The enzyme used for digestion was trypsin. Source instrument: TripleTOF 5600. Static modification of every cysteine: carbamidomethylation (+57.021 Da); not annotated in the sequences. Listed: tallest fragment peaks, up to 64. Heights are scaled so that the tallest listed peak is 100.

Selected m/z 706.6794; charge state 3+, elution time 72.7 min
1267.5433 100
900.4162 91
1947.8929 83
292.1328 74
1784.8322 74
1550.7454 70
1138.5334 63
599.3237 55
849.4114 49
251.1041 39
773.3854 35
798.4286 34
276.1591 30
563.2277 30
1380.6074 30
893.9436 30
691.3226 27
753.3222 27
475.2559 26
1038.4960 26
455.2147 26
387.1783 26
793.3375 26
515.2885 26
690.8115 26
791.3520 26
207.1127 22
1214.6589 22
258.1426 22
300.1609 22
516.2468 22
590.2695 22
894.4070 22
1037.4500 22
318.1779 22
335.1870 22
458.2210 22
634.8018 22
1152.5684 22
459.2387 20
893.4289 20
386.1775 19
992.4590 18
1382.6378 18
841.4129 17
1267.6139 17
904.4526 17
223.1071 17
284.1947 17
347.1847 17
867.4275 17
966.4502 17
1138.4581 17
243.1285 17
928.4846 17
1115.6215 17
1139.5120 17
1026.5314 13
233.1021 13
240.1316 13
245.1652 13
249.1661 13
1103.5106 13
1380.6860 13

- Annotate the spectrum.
  276.1591: y2, 347.1847: y3, 475.2559: y4, 590.2695: y5, 753.3222: y6, 900.4162: y7, 1037.4500: y8, 1138.5334: y9, 1267.5433: y10, 690.8115: y11^2+, 1550.7454: y13, 849.4114: y14^2+, 1784.8322: y15, 1947.8929: y16, 258.1426: y2-18, 458.2210: y4-17, 284.1947: GLL internal, 318.1779: FGL internal, 386.1775: THF internal

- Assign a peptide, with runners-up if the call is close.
  GLYSFGLLETHFYDQAEK (firm, 99%)

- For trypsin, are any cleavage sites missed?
  No site was missed.